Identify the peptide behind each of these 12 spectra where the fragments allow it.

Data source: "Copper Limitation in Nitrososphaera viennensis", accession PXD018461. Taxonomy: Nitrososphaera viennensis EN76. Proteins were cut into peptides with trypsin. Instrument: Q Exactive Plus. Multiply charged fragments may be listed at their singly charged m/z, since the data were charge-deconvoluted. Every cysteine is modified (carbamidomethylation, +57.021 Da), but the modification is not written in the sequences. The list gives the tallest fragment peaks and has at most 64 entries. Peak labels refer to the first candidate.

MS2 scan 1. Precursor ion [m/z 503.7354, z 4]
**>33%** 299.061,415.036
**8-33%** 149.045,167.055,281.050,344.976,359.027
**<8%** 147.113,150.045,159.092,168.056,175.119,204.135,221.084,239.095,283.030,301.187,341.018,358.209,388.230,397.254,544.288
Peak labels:
y1: 147.113
y2: 204.135
y3: 301.187
y4: 358.209
y5: 544.288
imm. W: 159.092
ID: INHSDGEHFHFFWGPGK
Conf.: 0.90
Alternative assignments: none
Molecular formula: C95H122N26O24
Precursor neutral mass: 2010.912 Da

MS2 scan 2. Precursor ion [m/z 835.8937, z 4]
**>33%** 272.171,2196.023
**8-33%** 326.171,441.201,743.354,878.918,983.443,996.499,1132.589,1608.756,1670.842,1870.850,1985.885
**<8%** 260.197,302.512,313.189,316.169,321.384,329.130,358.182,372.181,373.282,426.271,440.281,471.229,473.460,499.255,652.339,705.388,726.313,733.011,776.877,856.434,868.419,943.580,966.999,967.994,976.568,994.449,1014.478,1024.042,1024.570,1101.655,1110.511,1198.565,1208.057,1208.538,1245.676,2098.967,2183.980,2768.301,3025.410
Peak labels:
y6: 868.419
y7: 983.443
y9: 1198.565
y13: 1608.756
y15: 1870.850
y16: 1985.885
y17: 2098.967
y18: 2196.023
y26: 3025.410
b3: 316.169
b7: 743.354
b8: 856.434
b7-NH3: 726.313
b10-H2O: 996.499
int(LAQ): 313.189
int(PLD): 326.171
int(PLDD): 441.201
ID: MALAQNNLASMPLDDFGPQQSKDFCWSLR
Conf.: 0.90
Alternative assignments: none
Molecular formula: C145H222N40O45S3
Precursor neutral mass: 3339.546 Da

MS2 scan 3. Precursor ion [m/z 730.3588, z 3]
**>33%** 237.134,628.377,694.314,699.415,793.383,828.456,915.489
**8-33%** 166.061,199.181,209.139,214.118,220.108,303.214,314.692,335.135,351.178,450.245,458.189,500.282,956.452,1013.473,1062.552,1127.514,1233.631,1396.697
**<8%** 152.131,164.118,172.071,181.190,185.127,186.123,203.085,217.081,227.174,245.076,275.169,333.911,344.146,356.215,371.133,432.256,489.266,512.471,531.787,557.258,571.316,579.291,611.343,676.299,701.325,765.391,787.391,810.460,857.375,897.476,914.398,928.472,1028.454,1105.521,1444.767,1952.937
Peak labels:
y2: 303.214
y3: 432.256
y5: 628.377
y5++: 314.692
y6: 699.415
y7: 828.456
y8: 915.489
y9: 1062.552
y9++: 531.787
y11: 1233.631
y12: 1396.697
y17: 1952.937
b2: 237.134
b3: 351.178
b4: 450.245
b5: 579.291
b6: 694.314
b7: 793.383
b8: 956.452
b9: 1013.473
b10: 1127.514
y8-H2O: 897.476
b6-H2O: 676.299
a2: 209.139
a7: 765.391
int(GN): 172.071
int(NV-CO): 186.123
int(NV): 214.118
int(SE): 217.081
int(ED): 245.076
int(YGN): 335.135
int(VED): 344.146
int(NVED): 458.189
ID: VHNVEDVYGNFSEAPVERK
Conf.: 0.99
Alternative assignments: none
Molecular formula: C96H145N27O32
Precursor neutral mass: 2188.055 Da

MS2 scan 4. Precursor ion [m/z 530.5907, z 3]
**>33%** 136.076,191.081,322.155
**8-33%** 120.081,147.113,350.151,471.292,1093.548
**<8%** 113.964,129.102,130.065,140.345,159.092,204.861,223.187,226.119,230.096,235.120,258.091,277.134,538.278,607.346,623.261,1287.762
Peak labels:
y1: 147.113
y4: 471.292
y9: 1093.548
b2: 350.151
y1-H2O: 129.102
y9-H2O++: 538.278
a2: 322.155
int(PQ): 226.119
int(PC-CO): 230.096
int(HP): 235.120
int(PC): 258.091
int(PCIDH): 623.261
imm. F: 120.081
imm. Y: 136.076
imm. W: 159.092
ID: YWFPCIDHPQVK
Conf.: 0.90
Alternative assignments: none
Molecular formula: C76H104N18O18S
Precursor neutral mass: 1588.750 Da

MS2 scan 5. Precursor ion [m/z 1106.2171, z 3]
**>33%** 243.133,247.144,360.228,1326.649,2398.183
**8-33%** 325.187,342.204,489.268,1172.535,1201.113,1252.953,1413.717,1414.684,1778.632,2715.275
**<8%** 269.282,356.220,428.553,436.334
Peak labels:
y10: 1172.535
y12: 1413.717
y25: 2715.275
y26++: 1414.684
b2: 247.144
b3: 360.228
b4: 489.268
int(LE): 243.133
int(VLE): 342.204
int(LEL): 356.220
ID: FVLELGGSDPFIVLDDADLKQTAYM[Oxidation]ATQSR
Conf.: 0.60
Alternative assignments: none
Precursor neutral mass: 3315.629 Da

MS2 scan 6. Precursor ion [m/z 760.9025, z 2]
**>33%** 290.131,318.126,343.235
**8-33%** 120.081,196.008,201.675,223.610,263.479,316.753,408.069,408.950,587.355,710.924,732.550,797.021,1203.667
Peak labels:
y3: 343.235
y5: 587.355
y10: 1203.667
b2: 318.126
a2: 290.131
imm. F: 120.081
ID: MWILNEFPFPVK
Conf.: 0.90
Alternative assignments: none
Molecular formula: C76H109N15O16S
Precursor neutral mass: 1519.790 Da

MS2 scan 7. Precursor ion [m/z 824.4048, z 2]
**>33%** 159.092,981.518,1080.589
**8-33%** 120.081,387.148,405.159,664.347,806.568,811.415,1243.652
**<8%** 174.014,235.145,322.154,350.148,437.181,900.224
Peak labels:
y6: 664.347
y7: 811.415
y9: 981.518
y10: 1080.589
y11: 1243.652
b3: 405.159
b3-H2O: 387.148
int(WY-CO): 322.154
int(WY): 350.148
int(SWY): 437.181
imm. F: 120.081
imm. W: 159.092
ID: MSWYVGLFGTMLSR
Conf.: 0.90
Alternative assignments: none
Molecular formula: C76H114N18O19S2
Precursor neutral mass: 1646.795 Da

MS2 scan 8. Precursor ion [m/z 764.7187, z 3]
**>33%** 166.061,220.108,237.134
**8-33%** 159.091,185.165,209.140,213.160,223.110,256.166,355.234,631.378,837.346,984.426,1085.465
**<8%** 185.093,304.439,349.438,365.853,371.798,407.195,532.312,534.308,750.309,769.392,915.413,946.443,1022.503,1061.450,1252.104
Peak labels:
y3: 407.195
y6: 750.309
y7: 837.346
y8: 984.426
y9: 1085.465
b2: 237.134
b5: 534.308
a2: 209.140
ID: VHPSLKGFIDLTFSPMDMEK
Conf.: 0.90
Alternative assignments: none
Molecular formula: C104H162N24O30S2
Precursor neutral mass: 2291.134 Da

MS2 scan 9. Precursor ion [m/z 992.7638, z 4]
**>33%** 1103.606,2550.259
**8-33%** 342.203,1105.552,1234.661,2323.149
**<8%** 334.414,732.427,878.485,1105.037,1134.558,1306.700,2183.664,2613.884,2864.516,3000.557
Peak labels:
y10: 1103.606
b9: 1134.558
b18++: 1105.037
b21: 2550.259
int(LDI): 342.203
ID: CLDIIREAYKNNNNYDLVLLDIAMPQFSGLDVLK
Conf.: 0.60
Alternative assignments: none
Precursor neutral mass: 3967.026 Da

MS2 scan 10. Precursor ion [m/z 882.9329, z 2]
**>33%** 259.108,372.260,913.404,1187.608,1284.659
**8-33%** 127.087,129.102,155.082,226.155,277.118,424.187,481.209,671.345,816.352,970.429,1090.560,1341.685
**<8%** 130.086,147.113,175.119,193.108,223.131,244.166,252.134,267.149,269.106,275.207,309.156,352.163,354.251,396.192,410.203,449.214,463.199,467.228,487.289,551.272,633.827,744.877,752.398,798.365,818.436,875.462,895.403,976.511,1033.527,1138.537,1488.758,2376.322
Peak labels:
y1: 147.113
y2: 275.207
y3: 372.260
y4: 487.289
y7: 818.436
y8: 875.462
y9: 976.511
y10: 1033.527
y11: 1090.560
y12: 1187.608
y13: 1284.659
y14: 1341.685
y14++: 671.345
y15: 1488.758
y15++: 744.877
b2: 277.118
b3: 424.187
b4: 481.209
y1-H2O: 129.102
y1-NH3: 130.086
y3-H2O: 354.251
y13-H2O++: 633.827
b2-H2O: 259.108
b4-H2O: 463.199
a3: 396.192
int(GP-CO): 127.087
int(GP): 155.082
int(PK): 226.155
int(GPP): 252.134
int(GPPG): 309.156
int(FFG): 352.163
int(PPGGT): 410.203
int(PPGGTG): 467.228
ID: [Acetyl]-SFFGPPGGTGPSFDPKK
Conf.: 0.99
Alternative assignments: none
Molecular formula: C83H117N19O24
Precursor neutral mass: 1763.851 Da

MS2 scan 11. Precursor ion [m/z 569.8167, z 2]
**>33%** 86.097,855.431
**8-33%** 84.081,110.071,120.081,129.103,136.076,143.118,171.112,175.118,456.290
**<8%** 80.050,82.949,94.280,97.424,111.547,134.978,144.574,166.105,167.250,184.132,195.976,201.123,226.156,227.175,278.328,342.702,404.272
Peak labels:
y1: 175.118
y7: 855.431
b2: 171.112
a2: 143.118
int(LI): 227.175
imm. L/I: 86.097
imm. Y: 136.076
ID: GLIPGTYYVR
Conf.: 0.90
Alternative assignments: none
Molecular formula: C54H83N13O14
Precursor neutral mass: 1137.619 Da

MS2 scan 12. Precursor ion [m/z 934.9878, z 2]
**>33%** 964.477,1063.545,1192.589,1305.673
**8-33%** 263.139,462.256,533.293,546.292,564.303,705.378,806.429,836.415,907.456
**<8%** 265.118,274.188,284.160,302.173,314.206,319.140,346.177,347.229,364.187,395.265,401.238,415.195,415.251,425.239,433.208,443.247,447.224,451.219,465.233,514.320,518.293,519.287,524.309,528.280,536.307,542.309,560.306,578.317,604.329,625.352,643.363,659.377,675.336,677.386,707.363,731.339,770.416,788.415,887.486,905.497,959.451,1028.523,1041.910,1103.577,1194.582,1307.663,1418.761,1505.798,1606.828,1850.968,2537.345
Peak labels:
y3: 347.229
y4: 462.256
y5: 533.293
y6: 604.329
y7: 705.378
y8: 836.415
y9: 907.456
y10: 964.477
y11: 1063.545
y12: 1192.589
y13: 1305.673
y14: 1418.761
y15: 1505.798
y16: 1606.828
b2: 263.139
b3: 364.187
b4: 451.219
b5: 564.303
b6: 677.386
b7: 806.429
b8: 905.497
b3-H2O: 346.177
b4-H2O: 433.208
b5-H2O: 546.292
b6-H2O: 659.377
b7-H2O: 788.415
b8-H2O: 887.486
a5: 536.307
int(YT): 265.118
int(TSL-H2O): 284.160
int(TSL): 302.173
int(SLL): 314.206
int(SLLE): 443.247
int(YTSL): 465.233
ID: VYTSLLEVGAMTAADISK
Conf.: 0.99
Alternative assignments: none
Molecular formula: C82H137N19O28S
Precursor neutral mass: 1867.961 Da